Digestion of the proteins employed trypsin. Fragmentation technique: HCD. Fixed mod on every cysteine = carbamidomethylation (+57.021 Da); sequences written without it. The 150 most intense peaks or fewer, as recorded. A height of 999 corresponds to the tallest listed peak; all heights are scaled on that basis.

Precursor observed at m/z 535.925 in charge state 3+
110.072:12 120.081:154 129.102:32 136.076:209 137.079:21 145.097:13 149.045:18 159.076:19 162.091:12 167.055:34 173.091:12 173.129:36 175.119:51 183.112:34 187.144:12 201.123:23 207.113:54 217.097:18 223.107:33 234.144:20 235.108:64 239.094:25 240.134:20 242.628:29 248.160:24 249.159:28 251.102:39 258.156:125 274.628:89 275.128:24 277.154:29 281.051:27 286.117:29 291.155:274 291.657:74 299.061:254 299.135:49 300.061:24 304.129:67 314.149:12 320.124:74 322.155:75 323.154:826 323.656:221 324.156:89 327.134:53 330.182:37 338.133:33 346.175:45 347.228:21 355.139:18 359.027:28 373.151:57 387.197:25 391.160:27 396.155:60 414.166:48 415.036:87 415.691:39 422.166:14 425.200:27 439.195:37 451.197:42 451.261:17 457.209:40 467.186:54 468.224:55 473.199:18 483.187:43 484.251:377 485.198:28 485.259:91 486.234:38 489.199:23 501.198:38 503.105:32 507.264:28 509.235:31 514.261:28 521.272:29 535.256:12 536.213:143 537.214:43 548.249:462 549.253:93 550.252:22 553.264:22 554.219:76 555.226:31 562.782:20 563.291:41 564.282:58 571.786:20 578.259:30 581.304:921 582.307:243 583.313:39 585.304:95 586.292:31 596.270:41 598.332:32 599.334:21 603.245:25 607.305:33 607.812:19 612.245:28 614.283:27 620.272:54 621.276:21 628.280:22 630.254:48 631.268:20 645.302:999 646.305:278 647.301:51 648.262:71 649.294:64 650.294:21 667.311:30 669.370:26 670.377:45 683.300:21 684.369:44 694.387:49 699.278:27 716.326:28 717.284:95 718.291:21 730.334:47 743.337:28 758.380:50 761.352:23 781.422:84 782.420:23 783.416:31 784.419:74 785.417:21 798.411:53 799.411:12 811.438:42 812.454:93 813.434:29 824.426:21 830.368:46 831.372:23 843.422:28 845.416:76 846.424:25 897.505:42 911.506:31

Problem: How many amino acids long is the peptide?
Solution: 13 residues long.

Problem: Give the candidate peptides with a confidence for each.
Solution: FSSYYLSLPPEM(ox)R
Confidence in the match: 99%

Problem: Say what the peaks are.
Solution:
- imm. F, 120.081
- imm. Y, 136.076
- imm. Y 13C, 137.079
- LS-CO internal, 173.129
- y1, 175.119
- LS-H2O internal, 183.112
- LS internal, 201.123
- a2, 207.113
- b2-H2O, 217.097
- SY-CO internal, 223.107
- b2, 235.108
- y4-CH4SO(2+), 242.628
- YL-CO internal, 249.159
- SY internal, 251.102
- y2-CH4SO, 258.156
- y4(2+), 274.628
- y4(2+) 13C, 275.128
- YL internal, 277.154
- y5-CH4SO(2+), 291.155
- y5-CH4SO(2+) 13C, 291.657
- b3-H2O, 304.129
- y5-H2O(2+), 314.149
- SSY-H2O internal, 320.124
- y2, 322.155
- y5(2+), 323.154
- y5(2+) 13C, 323.656
- PPE internal, 324.156
- YY internal, 327.134
- SSY internal, 338.133
- y3-CH4SO, 387.197
- SYY-H2O internal, 396.155
- SYY internal, 414.166
- y3, 451.197
- a4, 457.209
- y4-CH4SO, 484.251
- b4, 485.198
- SSYY internal, 501.198
- y4, 548.249
- y4 13C, 549.253
- y4 13C2, 550.252
- y5-CH4SO, 581.304
- y5-CH4SO 13C, 582.307
- y5-CH4SO 13C2, 583.313
- a5, 620.272
- a5 13C, 621.276
- y5-NH3, 628.280
- b5-H2O, 630.254
- y5, 645.302
- y5 13C, 646.305
- b5, 648.262
- y6-CH4SO, 694.387
- b6-H2O, 743.337
- y6, 758.380
- b6, 761.352
- y7-CH4SO, 781.422
- y7-CH4SO 13C, 782.420
- b7-H2O, 830.368
- b7-H2O 13C, 831.372
- y7, 845.416
- y7 13C, 846.424

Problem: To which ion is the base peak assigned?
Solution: Assignment for m/z 645.302: y5, i.e. the last 5 residues (PPEMR), charge 1+.

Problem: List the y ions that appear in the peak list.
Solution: y1, y2, y3, y4, y5, y6 and y7.

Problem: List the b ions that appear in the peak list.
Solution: b2, b4, b5 and b6.